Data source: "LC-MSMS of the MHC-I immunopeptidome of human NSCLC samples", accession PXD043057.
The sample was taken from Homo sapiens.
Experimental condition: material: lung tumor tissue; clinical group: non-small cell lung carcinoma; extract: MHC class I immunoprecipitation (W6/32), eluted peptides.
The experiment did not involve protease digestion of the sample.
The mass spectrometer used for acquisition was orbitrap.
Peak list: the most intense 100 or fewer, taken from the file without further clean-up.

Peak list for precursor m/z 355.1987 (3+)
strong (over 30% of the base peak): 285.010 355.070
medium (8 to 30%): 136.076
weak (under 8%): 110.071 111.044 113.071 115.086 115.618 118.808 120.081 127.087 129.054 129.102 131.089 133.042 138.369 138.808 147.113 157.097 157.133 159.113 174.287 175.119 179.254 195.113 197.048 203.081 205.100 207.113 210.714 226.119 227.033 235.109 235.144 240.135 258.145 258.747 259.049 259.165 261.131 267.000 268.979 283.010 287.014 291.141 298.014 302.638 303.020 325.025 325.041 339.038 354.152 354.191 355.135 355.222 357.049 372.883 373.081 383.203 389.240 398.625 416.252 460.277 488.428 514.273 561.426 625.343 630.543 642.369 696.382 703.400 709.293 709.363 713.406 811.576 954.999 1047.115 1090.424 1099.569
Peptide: KTMDKALEK (uncertain)
Peak assignments: 129.10 (y(1)-18), 147.11 (y(1)), 258.15 (y(2)-18), 703.40 (y(6)), 389.24 (y(3)), 460.28 (y(4))